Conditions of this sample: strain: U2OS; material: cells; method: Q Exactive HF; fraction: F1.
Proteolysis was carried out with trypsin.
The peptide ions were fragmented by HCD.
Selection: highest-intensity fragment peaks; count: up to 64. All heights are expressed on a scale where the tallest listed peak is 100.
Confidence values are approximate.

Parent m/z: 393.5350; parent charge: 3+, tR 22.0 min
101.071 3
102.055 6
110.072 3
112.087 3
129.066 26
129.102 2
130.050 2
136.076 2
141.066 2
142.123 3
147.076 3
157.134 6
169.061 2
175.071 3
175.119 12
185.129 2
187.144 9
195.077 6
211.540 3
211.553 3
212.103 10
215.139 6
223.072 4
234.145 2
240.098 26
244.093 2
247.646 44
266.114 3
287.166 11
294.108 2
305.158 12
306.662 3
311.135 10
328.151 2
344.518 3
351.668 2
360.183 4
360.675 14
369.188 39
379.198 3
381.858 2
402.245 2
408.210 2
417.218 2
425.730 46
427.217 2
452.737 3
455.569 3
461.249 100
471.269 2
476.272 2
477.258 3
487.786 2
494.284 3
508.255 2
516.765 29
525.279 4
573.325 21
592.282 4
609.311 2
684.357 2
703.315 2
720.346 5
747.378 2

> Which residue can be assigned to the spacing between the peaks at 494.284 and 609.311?
With a residue mass of 115.027, aspartate (D) matches the gap of 115.027.

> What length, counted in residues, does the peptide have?
It contains 9 residues.

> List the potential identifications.
EQALQDYRR 99%

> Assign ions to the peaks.
imm Q (101.071), a1 (102.055), imm R-NH3 (112.087), imm Y (136.076), internal-AL-CO (157.134), y1 (175.119), internal-AL (185.129), b2-H2O (240.098), internal-QD (244.093), y3(2+) (247.646), y4(2+) (305.158), b3-H2O (311.135), y5-H2O(2+) (360.183), y5-NH3(2+) (360.675), y5(2+) (369.188), y6-NH3(2+) (417.218), y6(2+) (425.730), y7-NH3(2+) (452.737), y7(2+) (461.249), y3-H2O (476.272), y3-NH3 (477.258), y3 (494.284), y8-NH3(2+) (516.765), y8(2+) (525.279), y4-NH3 (592.282), y4 (609.311), y5-NH3 (720.346)

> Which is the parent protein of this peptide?
Bridging integrator 3 (BIN3, Q9NQY0), residues 129 to 137.

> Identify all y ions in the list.
y1, y3, y4, y5, y6, y7 and y8.

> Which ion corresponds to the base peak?
The peak at m/z 461.249 is the ion y7(2+), which here means the last 7 residues (ALQDYRR), charge 2+.